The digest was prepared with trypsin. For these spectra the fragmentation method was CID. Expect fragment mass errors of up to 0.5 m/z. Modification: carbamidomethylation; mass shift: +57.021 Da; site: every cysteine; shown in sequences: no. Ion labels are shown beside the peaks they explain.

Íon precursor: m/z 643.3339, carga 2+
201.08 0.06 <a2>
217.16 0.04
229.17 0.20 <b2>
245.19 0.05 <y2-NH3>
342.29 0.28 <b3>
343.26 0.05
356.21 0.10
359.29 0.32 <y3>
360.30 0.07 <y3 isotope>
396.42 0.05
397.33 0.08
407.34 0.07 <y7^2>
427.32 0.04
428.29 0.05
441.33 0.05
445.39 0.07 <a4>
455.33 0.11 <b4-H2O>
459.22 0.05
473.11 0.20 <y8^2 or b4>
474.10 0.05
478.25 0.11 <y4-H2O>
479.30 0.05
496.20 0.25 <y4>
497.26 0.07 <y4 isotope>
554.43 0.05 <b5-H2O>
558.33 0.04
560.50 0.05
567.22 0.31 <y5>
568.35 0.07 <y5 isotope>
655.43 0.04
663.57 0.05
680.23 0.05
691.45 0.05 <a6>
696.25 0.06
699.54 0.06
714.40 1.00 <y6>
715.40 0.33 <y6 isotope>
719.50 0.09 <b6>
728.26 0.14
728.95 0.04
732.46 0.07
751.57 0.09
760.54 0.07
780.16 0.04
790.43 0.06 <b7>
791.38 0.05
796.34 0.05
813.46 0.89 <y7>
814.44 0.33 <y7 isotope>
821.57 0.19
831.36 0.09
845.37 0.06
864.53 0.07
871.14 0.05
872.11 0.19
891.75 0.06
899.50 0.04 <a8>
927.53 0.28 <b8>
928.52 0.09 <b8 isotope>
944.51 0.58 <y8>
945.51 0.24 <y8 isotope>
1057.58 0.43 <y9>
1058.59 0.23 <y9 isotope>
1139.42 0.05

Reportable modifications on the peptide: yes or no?
Negative.

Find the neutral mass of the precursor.
It comes to 1284.653 Da, via (m/z − 1.00728) × 2.

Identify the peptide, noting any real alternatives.
VELMVFAHPDK (confident, 99%)

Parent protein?
Serine--tRNA ligase (serS, Q6MRK1, Bdellovibrio bacteriovorus), residues 291 to 301.

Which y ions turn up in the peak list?
y3, y4, y5, y6, y7, y8 and y9.

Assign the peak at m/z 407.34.
The annotation at m/z 407.34 is y7^2, which stands for the last 7 residues (VFAHPDK), charge 2+.

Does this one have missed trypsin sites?
Count: 0.